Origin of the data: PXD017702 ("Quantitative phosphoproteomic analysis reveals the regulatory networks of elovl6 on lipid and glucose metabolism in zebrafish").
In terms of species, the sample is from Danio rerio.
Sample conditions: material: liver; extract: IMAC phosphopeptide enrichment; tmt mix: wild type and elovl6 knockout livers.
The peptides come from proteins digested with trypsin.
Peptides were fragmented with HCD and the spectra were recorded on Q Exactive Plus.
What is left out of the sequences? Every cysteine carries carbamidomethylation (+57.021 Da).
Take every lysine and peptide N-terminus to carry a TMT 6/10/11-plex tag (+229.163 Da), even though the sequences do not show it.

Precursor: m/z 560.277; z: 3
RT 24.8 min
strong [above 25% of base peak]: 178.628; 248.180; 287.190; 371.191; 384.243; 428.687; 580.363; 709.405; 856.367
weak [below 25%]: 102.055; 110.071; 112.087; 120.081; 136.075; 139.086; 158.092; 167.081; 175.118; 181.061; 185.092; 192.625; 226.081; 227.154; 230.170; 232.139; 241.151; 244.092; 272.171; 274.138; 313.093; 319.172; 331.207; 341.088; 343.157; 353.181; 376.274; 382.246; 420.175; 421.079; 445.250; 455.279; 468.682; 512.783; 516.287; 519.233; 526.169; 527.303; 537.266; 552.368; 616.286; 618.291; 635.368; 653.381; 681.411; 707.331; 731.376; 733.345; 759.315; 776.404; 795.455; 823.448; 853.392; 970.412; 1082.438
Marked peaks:
| m/z | ion |
|---|---|
| 175.118 | y1 +R |
| 232.139 | y2 +G |
| 331.207 | y3 +V |
| 445.250 | y4 +N |
| 516.287 | y5 +A |
| 759.315 | y6 +Y(+79.97) |
| 856.367 | y7 +P |
| 428.687 | y7(2+) |
| 970.412 | y8 +N |
| 287.190 | b1 +G |
| 384.243 | b2 +P |
| 580.363 | b4 +PV |
| 709.405 | b5 +E |
| 823.448 | b6 +N |
| 158.092 | y1-NH3 |
| 420.175 | y7-NH3(2+) |
| 552.368 | a4 |
| 681.411 | a5 |
| 795.455 | a6 |
| 226.081 | int(EN-H2O) |
| 244.092 | int(EN) |
| 313.093 | int(PY(+79.97)-CO) |
| 341.088 | int(PY(+79.97)) |
| 343.157 | int(VEN) |
| 526.169 | int(NPY(+79.97)A) |
| 537.266 | int(PPVEN) |
| 102.055 | imm E |
| 112.087 | imm R-NH3 |
| 136.075 | imm Y |
| 230.170 | tag ion |
Candidate sequences:
- GPPVENPY(+79.97)ANVGR (confidence 0.99)
Modifications: phosphorylation on Y8; Monoisotopic mass: 1677.8079 Da; Share of listed intensity explained: 63%; Cleavages seen: 11 of 12; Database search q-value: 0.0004; Observed mass: 1677.809 Da; Order not shown by the fragments: P3-V4